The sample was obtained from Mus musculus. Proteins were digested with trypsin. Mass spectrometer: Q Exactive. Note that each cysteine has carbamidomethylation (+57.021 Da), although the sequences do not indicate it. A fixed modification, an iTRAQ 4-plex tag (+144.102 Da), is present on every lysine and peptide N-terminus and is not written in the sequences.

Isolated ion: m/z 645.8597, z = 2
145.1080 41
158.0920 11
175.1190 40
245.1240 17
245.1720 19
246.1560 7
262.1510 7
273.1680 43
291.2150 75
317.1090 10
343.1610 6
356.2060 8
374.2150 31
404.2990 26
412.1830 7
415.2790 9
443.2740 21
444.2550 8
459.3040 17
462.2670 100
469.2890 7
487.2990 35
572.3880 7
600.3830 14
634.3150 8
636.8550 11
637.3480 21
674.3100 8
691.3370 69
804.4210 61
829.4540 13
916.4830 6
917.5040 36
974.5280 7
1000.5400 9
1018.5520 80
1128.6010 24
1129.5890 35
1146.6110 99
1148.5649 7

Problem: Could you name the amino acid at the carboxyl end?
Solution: Arginine (R)

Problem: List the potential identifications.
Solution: QTLLGGDSISR
Est. probability: 99%
Close rivals: n/a

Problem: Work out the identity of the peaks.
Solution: 145.1080 = cleaved tag, 158.0920 = y1-17, 175.1190 = y1, 245.1240 = y2-17, 245.1720 = a1, 262.1510 = y2, 273.1680 = b1, 317.1090 = int. GGDS, 343.1610 = int. LGGD, 356.2060 = b2-18, 374.2150 = b2, 444.2550 = y4-18, 459.3040 = a3, 462.2670 = y4, 469.2890 = b3-18, 487.2990 = b3, 572.3880 = a4, 600.3830 = b4, 634.3150 = y6, 636.8550 = p-18^2, 637.3480 = p-17^2, 674.3100 = y7-17, 691.3370 = y7, 804.4210 = y8, 829.4540 = b7, 916.4830 = b8, 917.5040 = y9, 1000.5400 = y10-18, 1018.5520 = y10

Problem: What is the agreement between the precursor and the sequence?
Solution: Against the calculated m/z of 645.8603, the error is -1.0 ppm.

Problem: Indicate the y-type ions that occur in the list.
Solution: y1, y2, y4, y6, y7, y8, y9 and y10.

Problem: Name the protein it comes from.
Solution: Secretory carrier-associated membrane protein (Scamp2, A0A1L1SUU4), residues 99 to 109.